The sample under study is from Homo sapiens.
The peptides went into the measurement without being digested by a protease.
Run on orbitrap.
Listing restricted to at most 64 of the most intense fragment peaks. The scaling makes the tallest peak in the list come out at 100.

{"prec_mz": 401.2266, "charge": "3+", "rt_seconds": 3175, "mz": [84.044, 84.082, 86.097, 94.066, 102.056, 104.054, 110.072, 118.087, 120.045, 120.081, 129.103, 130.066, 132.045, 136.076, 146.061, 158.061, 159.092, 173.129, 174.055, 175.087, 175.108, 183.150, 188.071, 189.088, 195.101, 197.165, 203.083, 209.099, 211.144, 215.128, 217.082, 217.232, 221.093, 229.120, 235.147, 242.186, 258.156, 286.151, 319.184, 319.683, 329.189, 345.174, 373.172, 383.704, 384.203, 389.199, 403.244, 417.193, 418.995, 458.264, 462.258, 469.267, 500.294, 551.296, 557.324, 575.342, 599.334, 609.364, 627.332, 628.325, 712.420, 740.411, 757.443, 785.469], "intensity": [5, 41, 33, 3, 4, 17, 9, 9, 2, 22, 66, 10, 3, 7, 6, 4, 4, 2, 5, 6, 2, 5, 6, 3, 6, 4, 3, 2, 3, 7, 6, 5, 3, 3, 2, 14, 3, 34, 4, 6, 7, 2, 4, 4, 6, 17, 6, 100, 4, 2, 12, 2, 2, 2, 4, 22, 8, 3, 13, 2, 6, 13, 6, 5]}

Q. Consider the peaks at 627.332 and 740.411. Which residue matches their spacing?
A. The gap equals 113.079 and corresponds to leucine or isoleucine (L/I), which has a residue mass of 113.084.

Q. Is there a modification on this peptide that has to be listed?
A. No, nothing to report.

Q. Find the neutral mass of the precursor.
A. The neutral mass is 1200.658 Da, from (m/z − 1.00728) × 3.

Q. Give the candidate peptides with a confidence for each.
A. REMPLLKSEV
Estimated probability: 0.99

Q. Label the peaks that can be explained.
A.
ion	m/z
imm. E-H2O	84.044
imm. K-NH3	84.082
imm. L/I	86.097
imm. E	102.056
imm. M	104.054
y_1	118.087
internal PL-CO	183.150
internal SE-CO	189.088
b_3(2+)	209.099
internal PL	211.144
internal SE	217.082
y_2-H2O	229.120
internal LK	242.186
a_2	258.156
b_2	286.151
a_3	389.199
b_3	417.193
internal LKSE	458.264
y_4	462.258
b_8-H2O(2+)	469.267
y_5-H2O	557.324
y_5	575.342
a_5	599.334
b_5	627.332
a_6	712.420
b_6	740.411
y_7	785.469

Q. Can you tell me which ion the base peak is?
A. The ion b_3 accounts for m/z 417.193: the first 3 residues (REM), charge 1+.

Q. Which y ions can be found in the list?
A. y1, y4, y5 and y7.